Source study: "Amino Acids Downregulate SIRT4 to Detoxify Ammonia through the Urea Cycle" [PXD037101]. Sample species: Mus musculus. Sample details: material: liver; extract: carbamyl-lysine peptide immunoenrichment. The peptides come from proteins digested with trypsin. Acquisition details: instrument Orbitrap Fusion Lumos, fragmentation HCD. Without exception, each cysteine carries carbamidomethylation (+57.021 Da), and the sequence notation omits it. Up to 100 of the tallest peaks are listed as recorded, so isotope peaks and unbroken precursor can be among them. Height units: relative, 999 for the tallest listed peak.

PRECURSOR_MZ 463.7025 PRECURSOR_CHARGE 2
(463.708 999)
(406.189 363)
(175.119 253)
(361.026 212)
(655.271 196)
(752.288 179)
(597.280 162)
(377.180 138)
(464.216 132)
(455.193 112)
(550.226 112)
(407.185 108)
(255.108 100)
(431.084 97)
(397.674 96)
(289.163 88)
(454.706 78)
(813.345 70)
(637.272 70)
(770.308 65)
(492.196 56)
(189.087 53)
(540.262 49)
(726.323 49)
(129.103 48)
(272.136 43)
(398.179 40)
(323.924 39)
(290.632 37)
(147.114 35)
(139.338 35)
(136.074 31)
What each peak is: y1 (175.119) | y3 (377.180) | y5 (655.271) | y6++ (406.189) | b2 (272.136) | b4 (550.226) | b6 (752.288) | y6-NH3++ (397.674) | b2-NH3 (255.108) | parent-NH3++ (455.193) | Imm-Y (136.074) | y6-NH3++ isotope (398.179)
Best candidate: DRYDSDR
Confidence: 0.99
Mods: none
Error: +1.6 ppm
Matched intensity: 40%
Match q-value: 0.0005
From protein: Eukaryotic translation initiation factor 4B (Eif4b, Q8BGD9)
Protein positions: 226-232
Taxon: Mus musculus